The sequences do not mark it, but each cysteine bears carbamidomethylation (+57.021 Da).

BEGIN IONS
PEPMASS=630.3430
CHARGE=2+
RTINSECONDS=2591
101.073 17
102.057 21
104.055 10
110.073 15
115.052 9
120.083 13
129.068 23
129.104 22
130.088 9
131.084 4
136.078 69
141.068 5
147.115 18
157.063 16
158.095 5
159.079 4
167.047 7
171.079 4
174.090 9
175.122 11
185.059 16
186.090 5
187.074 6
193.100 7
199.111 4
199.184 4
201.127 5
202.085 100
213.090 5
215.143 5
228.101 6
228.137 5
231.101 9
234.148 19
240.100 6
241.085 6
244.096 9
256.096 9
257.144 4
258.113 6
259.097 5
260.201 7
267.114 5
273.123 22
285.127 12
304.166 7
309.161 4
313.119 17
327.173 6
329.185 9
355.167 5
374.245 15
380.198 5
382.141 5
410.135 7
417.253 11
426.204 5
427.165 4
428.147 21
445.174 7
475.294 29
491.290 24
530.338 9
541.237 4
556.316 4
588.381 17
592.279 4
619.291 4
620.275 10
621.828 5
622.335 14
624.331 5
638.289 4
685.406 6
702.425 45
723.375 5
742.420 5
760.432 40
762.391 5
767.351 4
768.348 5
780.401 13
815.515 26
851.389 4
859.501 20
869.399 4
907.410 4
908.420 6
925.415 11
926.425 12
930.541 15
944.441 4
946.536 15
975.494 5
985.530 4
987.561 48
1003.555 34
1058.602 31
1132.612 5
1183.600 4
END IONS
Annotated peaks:
147.115,y1 +K
260.201,y2 +L
374.245,y3 +N
475.294,y4 +T
588.381,y5 +L
702.425,y6 +N
815.515,y7 +I
930.541,y8 +D
987.561,y9 +G
1058.602,y10 +A
202.085,b2 +SN
273.123,b3 +A
445.174,b5 +GD
129.104,y1-H2O
130.088,y1-NH3
185.059,b2-NH3
256.096,b3-NH3
313.119,b4-NH3
427.165,b5-H2O
428.147,b5-NH3
541.237,b6-NH3
174.090,a2
621.828,parent-NH3++
244.096,int. AGD
329.185,int. NLT
First choice: SNAGDINLTNLK, 0.99
Calculated monoisotopic mass: 1258.6517 Da | Matched intensity: 42% | Backbone bonds with an ion: 10 of 11 | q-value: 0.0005 | Order not fixed by the main ion series: S1-N2
Looks chimeric with: EEIEHFTGYGTMGSISK (3+), giving y2 234.148, b2 259.097, y5 491.290, y6 622.335, b5 638.289, y8 780.401

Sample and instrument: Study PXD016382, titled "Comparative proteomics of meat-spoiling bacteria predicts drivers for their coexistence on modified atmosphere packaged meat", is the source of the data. Conditions of this sample: material: bacterial cells; medium: meat simulation medium; time: exponential growth phase. Digestion was done with trypsin. The fragmentation method was HCD, and the measurements were made on Q Exactive HF-X.